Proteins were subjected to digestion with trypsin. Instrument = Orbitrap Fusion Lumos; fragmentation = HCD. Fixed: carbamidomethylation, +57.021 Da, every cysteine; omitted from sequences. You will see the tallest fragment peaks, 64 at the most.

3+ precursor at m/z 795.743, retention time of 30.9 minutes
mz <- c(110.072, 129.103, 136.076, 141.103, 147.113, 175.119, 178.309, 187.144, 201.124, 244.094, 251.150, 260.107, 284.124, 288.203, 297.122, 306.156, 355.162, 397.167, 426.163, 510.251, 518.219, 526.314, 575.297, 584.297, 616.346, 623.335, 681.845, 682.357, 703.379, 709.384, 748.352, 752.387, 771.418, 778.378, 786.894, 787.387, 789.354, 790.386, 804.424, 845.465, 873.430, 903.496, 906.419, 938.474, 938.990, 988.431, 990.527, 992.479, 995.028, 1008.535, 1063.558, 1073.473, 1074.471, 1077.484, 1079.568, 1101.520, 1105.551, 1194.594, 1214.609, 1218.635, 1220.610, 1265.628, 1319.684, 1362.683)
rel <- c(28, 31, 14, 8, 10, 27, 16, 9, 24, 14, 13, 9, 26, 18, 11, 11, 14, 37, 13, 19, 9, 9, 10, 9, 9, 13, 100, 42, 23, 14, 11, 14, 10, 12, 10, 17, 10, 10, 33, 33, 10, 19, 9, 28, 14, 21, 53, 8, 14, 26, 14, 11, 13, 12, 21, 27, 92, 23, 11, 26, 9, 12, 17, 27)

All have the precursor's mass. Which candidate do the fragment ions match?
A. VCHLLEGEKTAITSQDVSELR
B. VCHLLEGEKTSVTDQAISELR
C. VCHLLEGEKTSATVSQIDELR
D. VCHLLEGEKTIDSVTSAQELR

Final answer: D, VCHLLEGEKTIDSVTSAQELR. Matches among the b and y ions: 13 for A, 13 for B, 13 for C and 18 for D.

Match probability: 0.99
Annotation:
| m/z | ion |
|---|---|
| 1105.551 | y10 |
| 990.527 | y9 |
| 397.167 | b3 |
| 804.424 | y7 |
| 110.072 | imm H |
| 175.119 | y1 |
| 1218.635 | y11 |
| 201.124 | int VT |
| 703.379 | y6 |
| 510.251 | b4 |
| 903.496 | y8 |
| 288.203 | y2 |
| 1319.684 | y12 |
| 752.387 | b6 |
| 1063.558 | y19^2+ |
| 995.028 | y18^2+ |
| 251.150 | int HL |
| 623.335 | b5 |
| 873.430 | y16-NH3^2+ |
| 575.297 | b10-H2O^2+ |
| 584.297 | b10^2+ |
| 260.107 | b2 |
| 616.346 | y5 |